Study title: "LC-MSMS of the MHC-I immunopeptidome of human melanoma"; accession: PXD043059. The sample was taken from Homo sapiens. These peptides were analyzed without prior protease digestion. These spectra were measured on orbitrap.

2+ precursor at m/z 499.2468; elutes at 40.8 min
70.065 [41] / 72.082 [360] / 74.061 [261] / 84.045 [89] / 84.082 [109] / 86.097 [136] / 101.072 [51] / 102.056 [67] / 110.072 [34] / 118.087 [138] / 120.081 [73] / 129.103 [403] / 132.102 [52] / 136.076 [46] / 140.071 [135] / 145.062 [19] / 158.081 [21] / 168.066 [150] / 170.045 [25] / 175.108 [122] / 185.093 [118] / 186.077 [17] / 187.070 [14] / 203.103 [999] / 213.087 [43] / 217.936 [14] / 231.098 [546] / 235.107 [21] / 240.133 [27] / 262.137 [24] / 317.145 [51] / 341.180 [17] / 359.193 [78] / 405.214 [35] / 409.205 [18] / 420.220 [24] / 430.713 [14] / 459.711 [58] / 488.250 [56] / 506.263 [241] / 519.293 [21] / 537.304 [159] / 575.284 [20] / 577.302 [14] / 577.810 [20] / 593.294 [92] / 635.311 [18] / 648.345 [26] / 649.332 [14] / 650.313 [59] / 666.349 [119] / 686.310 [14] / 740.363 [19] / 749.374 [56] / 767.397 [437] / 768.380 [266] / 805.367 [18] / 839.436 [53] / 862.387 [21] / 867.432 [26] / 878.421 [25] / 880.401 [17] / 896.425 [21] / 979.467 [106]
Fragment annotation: 72.082 [Imm-V], 74.061 [a1], 84.045 [Imm-E-H2O], 84.082 [Imm-K-NH3], 102.056 [Imm-E], 118.087 [y1], 120.081 [Imm-F], 145.062 [int(SG)], 175.108 [y2], 203.103 [a2], 213.087 [b2-H2O], 231.098 [b2], 235.107 [int(FS)], 262.137 [y3], 341.180 [int(TEK-H2O)], 359.193 [int(TEK)], 405.214 [int(EKF)], 409.205 [y4], 506.263 [int(TEKF)], 519.293 [y5-H2O], 537.304 [y5], 648.345 [y6-H2O], 666.349 [y6], 749.374 [y7-H2O], 767.397 [y7], 805.367 [b7-H2O], 862.387 [b8-H2O], 878.421 [y8-H2O], 880.401 [b8], 896.425 [y8]
Ranked matches: {"TETEKFSGV": 0.99}
PTMs: none; Formula: C43H68N10O17; Mass error: +2.7 ppm; Intensity explained: 65%; Bonds covered: 8 of 8; Protein: FH1/FH2 domain-containing protein 1 (FHOD1, Q9Y613); Residues: 1016-1024; Protein's organism: Homo sapiens; Neutral mass: 996.479 Da